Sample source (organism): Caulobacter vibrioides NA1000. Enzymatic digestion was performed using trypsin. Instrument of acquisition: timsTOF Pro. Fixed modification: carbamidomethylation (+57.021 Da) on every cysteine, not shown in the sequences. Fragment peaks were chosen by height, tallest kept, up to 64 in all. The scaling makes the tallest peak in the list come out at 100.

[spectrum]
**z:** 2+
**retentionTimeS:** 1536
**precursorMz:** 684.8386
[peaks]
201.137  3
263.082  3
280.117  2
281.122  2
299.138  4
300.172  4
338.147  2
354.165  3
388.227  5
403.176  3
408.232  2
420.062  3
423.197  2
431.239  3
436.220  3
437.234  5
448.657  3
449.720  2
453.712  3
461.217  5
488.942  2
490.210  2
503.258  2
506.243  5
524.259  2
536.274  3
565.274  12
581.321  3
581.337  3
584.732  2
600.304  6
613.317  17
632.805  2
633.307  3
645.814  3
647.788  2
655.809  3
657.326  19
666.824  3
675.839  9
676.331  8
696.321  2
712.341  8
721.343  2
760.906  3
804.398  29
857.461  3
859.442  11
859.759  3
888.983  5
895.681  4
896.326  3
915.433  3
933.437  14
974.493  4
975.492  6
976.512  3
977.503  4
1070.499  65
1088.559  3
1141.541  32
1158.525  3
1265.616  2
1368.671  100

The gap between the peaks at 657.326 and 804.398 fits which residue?
The observed gap, 147.072, agrees with the residue mass of phenylalanine (F), 147.068.

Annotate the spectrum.
y3 +NVR = 388.227 | y4 +D = 503.258 | y5 +P = 600.304 | y6 +G = 657.326 | y7 +F = 804.398 | y8 +E = 933.437 | y9 +H = 1070.499 | y10 +A = 1141.541 | b5 = 565.274 | b6 +F = 712.341 | y8-H2O = 915.433 | p-H2O++ = 675.839 | p-NH3++ = 676.331 | p = 1368.671 | AHE internal = 338.147

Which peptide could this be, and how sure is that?
1. NLAHEFGPDNVR (secure, 99%)

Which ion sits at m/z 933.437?
m/z 933.437, ion y8, the last 8 residues (EFGPDNVR), charge 1+.

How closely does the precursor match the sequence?
Referenced to the computed m/z of 684.8364, the error is +3.2 ppm.

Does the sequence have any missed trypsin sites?
Count: 0.